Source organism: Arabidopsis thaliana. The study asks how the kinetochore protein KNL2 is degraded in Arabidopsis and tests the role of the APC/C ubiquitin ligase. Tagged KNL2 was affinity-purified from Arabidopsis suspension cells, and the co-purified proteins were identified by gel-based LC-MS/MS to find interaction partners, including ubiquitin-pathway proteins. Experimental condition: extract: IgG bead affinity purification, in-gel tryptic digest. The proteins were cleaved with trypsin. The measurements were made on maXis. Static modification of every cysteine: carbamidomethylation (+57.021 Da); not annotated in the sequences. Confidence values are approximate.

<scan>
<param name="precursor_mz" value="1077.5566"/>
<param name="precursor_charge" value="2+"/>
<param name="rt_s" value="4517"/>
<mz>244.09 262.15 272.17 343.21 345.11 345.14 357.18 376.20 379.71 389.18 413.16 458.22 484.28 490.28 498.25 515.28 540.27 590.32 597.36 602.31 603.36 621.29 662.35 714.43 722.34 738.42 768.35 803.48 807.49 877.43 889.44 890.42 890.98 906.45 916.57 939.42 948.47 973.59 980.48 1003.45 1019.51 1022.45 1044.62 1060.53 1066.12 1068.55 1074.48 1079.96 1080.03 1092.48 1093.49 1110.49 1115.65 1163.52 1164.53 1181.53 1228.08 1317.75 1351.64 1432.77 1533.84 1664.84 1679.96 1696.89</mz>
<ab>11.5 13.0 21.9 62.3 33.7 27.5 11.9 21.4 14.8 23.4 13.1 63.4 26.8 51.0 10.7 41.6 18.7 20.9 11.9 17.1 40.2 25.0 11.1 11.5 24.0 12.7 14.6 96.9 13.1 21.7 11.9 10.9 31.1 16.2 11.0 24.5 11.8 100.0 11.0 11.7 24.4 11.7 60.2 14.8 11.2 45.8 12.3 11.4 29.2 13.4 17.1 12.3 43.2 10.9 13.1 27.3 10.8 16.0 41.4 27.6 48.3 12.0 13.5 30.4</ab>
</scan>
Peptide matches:
1. DTQLYTDTTAAGISLLFAPR - 0.99
Mods: none
Molecular formula: C96H152N24O32
Calculated monoisotopic mass: 2153.1004 Da
Share of listed intensity explained: 60%
Backbone bonds with an ion: 14 of 19
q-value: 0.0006
Fragment annotation:
mz,ion
272.17,y2
343.21,y3
345.14,b3
458.22,b4
490.28,y4
603.36,y5
621.29,b5
722.34,b6
803.48,y7
916.57,y8
973.59,y9
1022.45,b9-17
1044.62,y10
1068.55,parent-18(2+)
1092.48,b10-18
1093.49,b10-17
1110.49,b10
1115.65,y11
1163.52,b11-18
1164.53,b11-17
1181.53,b11
1317.75,y13
1351.64,b13
1432.77,y14
1533.84,y15
1664.84,b16
1696.89,y16